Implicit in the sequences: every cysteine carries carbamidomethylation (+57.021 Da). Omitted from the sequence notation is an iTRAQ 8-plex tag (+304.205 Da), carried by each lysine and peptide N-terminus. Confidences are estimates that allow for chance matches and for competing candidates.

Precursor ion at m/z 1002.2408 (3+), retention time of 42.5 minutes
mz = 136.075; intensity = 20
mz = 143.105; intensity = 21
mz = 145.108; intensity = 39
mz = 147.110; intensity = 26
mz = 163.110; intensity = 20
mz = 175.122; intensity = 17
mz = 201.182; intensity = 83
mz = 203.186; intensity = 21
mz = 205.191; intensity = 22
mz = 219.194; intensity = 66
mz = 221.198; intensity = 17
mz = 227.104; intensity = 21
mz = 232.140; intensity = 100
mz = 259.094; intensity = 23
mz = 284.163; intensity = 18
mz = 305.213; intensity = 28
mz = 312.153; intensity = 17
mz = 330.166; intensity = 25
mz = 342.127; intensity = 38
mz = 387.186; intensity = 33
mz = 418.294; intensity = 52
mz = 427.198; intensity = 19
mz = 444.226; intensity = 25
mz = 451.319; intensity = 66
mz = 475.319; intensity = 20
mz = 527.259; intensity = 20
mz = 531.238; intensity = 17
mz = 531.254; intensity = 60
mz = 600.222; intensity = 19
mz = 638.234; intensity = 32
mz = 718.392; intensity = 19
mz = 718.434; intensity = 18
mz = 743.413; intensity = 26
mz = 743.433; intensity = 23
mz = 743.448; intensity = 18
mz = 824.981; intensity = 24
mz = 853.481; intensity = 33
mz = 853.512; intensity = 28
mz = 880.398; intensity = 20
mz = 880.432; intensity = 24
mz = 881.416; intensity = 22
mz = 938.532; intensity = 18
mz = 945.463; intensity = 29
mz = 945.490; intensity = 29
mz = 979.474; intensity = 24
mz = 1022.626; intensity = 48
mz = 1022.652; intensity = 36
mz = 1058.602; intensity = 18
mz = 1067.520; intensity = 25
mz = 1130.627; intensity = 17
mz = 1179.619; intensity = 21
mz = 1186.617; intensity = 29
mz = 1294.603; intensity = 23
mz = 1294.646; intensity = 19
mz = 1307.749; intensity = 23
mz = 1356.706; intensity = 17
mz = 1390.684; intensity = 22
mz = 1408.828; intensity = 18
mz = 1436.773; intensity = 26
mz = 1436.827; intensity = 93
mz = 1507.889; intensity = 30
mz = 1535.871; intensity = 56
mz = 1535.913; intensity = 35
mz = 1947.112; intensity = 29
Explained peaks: 136.075 [imm(Y)], 305.213 [intact tag], 387.186 [internal ALSD], 418.294 [b1], 451.319 [y1], 475.319 [b2], 743.433 [y3], 824.981 [b10++], 853.512 [b11++], 945.490 [y5], 1022.652 [b4], 1186.617 [y8], 1356.706 [y10], 1408.828 [a8], 1436.827 [b8], 1507.889 [a9], 1535.871 [b9], 1947.112 [b14]
Putative IDs:
* LGKN[Deamidated]GVEEVLGLGALSDYEK - confident
Modifications: deamidation on N4
Theoretical neutral mass: 3003.6896 Da
Error: +3.6 ppm
Explained intensity: 33%
Residues whose order the peaks leave open: K3-N4, G5-E8, G13-A14, S16-D17, Y18-E19

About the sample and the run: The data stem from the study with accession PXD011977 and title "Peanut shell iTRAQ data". The specimen is from Arachis hypogaea. Conditions of this sample: run type: fraction series; material: shell; extract: high-pH reversed-phase peptide fraction; itraq channels: mixed treatment conditions. Protein cleavage by trypsin. Mass spectrometer used: TripleTOF 5600.